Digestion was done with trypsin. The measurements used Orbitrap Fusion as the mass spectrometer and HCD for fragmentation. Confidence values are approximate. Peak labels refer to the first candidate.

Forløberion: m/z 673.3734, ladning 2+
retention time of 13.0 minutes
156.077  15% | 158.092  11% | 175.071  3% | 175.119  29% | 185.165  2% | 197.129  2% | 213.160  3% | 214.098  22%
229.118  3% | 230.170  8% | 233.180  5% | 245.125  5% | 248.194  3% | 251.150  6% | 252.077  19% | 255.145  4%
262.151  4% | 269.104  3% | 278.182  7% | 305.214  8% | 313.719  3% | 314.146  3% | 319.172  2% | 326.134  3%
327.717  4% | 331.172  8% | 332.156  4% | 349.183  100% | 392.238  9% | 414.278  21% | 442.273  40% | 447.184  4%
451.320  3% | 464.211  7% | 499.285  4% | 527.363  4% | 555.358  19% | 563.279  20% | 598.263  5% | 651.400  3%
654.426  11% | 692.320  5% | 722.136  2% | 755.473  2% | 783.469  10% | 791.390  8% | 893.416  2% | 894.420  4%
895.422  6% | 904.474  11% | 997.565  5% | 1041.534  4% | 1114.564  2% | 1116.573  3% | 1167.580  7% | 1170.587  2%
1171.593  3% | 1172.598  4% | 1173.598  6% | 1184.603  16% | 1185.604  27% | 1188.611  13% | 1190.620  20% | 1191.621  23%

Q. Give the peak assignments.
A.
175.119: y1+
262.151: y2+
349.183: y3+
464.211: y4+
563.279: y5+
692.320: y6+
791.390: y7+
904.474: y8+
442.273: b1+
555.358: b2+
654.426: b3+
783.469: b4+
392.238: b4++
997.565: b6+
499.285: b6++
158.092: y1-NH3+
245.125: y2-NH3+
331.172: y3-H2O+
332.156: y3-NH3+
447.184: y4-NH3+
414.278: a1+
527.363: a2+
755.473: a4+
175.071: int SS
185.165: int LV-CO
213.160: int LV
229.118: int VE
305.214: whole tag

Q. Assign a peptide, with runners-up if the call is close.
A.
* [TMTpro]-HLVEVDSSR - 0.99

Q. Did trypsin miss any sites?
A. The peptide contains none.

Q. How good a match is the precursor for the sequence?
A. The m/z calculates to 673.3734, so the error is 0.0 ppm.

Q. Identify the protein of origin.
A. Lamin B2 (Lmnb2, D3ZLC1), residues 236 to 244.